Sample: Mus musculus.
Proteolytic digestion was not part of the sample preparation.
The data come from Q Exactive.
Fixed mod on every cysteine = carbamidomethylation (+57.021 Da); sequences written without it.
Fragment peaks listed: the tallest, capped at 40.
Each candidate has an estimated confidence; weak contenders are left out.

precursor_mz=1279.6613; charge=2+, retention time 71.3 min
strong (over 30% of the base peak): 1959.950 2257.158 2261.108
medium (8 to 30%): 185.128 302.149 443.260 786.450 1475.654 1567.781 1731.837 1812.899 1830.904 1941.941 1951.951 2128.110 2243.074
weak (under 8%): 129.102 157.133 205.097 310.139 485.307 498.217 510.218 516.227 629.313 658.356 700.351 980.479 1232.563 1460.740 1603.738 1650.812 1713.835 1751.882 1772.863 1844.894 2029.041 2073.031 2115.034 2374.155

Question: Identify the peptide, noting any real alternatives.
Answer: ALLPPDAEGPHGQFVQDKKVEPW (0.99)

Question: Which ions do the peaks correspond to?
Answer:
  205.097 y1 +W
  302.149 y2 +P
  658.356 y5 +KVE
  786.450 y6 +K
  1460.740 y12
  1751.882 y15 +GPH
  1951.951 y17 +AE
  2261.108 y20 +PPD
  2374.155 y21 +L
  185.128 b2 +AL
  1772.863 b17
  2029.041 b19 +KK
  2128.110 b20 +V
  2257.158 b21 +E
  2243.074 y20-H2O
  157.133 a2
  310.139 int. PPD
  485.307 int. KKVE
  510.218 int. PPDAE

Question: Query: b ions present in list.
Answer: b2, b17, b19, b20 and b21.